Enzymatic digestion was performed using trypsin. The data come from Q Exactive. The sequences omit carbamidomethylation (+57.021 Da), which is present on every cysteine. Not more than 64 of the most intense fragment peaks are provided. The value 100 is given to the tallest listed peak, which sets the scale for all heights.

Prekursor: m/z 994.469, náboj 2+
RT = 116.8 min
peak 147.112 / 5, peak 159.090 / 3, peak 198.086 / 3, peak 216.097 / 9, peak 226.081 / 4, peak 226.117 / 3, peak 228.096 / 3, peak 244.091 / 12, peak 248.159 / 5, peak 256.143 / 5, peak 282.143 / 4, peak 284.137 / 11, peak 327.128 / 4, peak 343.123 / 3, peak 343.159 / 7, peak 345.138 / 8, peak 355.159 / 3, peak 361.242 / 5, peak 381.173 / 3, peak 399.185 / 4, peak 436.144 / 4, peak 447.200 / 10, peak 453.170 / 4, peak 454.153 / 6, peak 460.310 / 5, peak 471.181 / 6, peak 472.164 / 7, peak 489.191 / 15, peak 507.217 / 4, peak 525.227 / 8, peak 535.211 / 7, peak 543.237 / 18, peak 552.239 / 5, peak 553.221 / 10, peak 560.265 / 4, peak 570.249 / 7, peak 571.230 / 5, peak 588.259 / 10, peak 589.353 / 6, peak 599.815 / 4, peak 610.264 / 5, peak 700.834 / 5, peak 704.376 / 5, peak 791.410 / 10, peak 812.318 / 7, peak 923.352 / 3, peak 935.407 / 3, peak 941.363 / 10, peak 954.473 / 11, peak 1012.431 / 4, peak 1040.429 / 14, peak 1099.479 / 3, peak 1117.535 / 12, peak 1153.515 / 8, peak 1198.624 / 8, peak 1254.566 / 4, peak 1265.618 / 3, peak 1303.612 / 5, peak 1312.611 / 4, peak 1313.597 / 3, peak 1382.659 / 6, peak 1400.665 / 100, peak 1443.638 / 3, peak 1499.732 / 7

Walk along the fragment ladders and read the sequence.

The precursor at m/z 994.469 with charge 2+ has a neutral mass of 1986.923 Da.

y series, read from the C-terminus, beginning at water plus a proton (19.018):
y1 147.112: +128.094 = K
y2 248.159: +101.047 = T
y3 361.242: +113.083 = L/I
y4 460.310: +99.068 = V
y5 589.353: +129.043 = E
y6 704.376: +115.023 = D
y7 791.410: +87.034 = S
y8 954.473: +163.063 = Y
y9 1117.535: +163.062 = Y
y10 1303.612: +186.077 = W
y11 1400.665: +97.053 = P
y12 1499.732: +99.067 = V
From the end of the y ladder to the whole peptide (MH+): 488.20 = a gap that this step does not resolve

Series: b; read from: N-terminus; start: a proton (1.007):
b ion 489.191: +488.184 = a gap that this step does not resolve
b ion 588.259: +99.068 = V

Sequence with mass gaps: (488.184 Da)VPWYYSDEVLTK. Leu and Ile weigh the same, so both are written L.

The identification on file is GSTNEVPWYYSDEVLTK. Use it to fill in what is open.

488.184 = GSTNE (calculated 488.187)
Whole peptide: calculated 1986.921 Da, measured 1986.923.

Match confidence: confident, 99%
Ion assignments: y1 147.112; y2 248.159; y3 361.242; y4 460.310; y5 589.353; y6 704.376; y7 791.410; y8 954.473; y9 1117.535; y10 1303.612; y11 1400.665; y11²⁺ 700.834; y12 1499.732; b5 489.191; b6 588.259; y11-H2O 1382.659; b3-H2O 228.096; b4-NH3 343.123; b5-H2O 471.181; b5-NH3 472.164; b6-H2O 570.249; b6-NH3 571.230; a6 560.265; internal-TN-H2O 198.086; internal-TN 216.097; internal-NE-H2O 226.081; internal-NE 244.091; internal-PW-CO 256.143; internal-PW 284.137; internal-TNE-H2O 327.128; internal-NEV 343.159; internal-TNE 345.138; internal-PWY 447.200; internal-PWYY 610.264; internal-PWYYSD 812.318; W immonium 159.090